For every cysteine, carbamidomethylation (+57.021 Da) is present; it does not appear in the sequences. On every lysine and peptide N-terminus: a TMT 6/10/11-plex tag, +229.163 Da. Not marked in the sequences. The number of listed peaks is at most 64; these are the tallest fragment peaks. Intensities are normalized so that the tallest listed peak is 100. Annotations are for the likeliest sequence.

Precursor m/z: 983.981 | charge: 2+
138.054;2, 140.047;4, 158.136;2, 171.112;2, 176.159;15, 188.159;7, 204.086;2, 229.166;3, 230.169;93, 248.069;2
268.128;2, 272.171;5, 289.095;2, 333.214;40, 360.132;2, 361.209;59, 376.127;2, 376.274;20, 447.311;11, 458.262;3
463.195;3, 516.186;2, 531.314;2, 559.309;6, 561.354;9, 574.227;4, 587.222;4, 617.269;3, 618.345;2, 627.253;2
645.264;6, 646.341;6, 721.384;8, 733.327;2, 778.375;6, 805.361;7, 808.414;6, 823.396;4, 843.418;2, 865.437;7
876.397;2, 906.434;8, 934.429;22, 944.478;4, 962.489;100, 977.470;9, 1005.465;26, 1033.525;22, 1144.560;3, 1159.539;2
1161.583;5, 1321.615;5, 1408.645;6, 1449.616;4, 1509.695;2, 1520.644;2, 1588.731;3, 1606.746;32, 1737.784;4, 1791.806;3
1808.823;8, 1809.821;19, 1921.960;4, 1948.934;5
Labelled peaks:
y1 +K 376.27
y2 +A 447.31
y3 +N 561.35
y4 +C 721.38
y5 +S 808.41
y6 +G 865.44
y7 +P 962.49
y8 +A 1033.53
y9 +Q 1161.58
y10 +C 1321.62
y11 +S 1408.65
y12 +T 1509.70
y13 +P 1606.75
b1 +M 361.21
b2 +P 458.26
b3 +T 559.31
b4 +S 646.34
b6 +CQ 934.43
b7 +A 1005.47
b9 +PG 1159.54
b12 +SCN 1520.64
y7-H2O 944.48
y9-NH3 1144.56
y13-H2O 1588.73
a1 333.21
a3 531.31
a4 618.35
a6 906.43
a7 977.47
internal-SC 248.07
internal-CQ 289.10
internal-CQA 360.13
internal-SCQ 376.13
internal-PGSCN 516.19
internal-PTSCQ 574.23
internal-PGSCNA 587.22
internal-PTSCQA 645.26
tag ion 230.17
Leading candidate: MPTSCQAPGSCNAK 0.99
PTMs: only the fixed ones; Formula: C74[13C]8H137N21[15N]2O26S3; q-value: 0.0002; Order not fixed by the main ion series: none

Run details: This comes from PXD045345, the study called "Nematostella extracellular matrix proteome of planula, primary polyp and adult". The sample was prepared from Nematostella vectensis. Sample details: material: decellularized mesoglea (extracellular matrix). Cleaved with trypsin. Spectra were acquired on Q Exactive.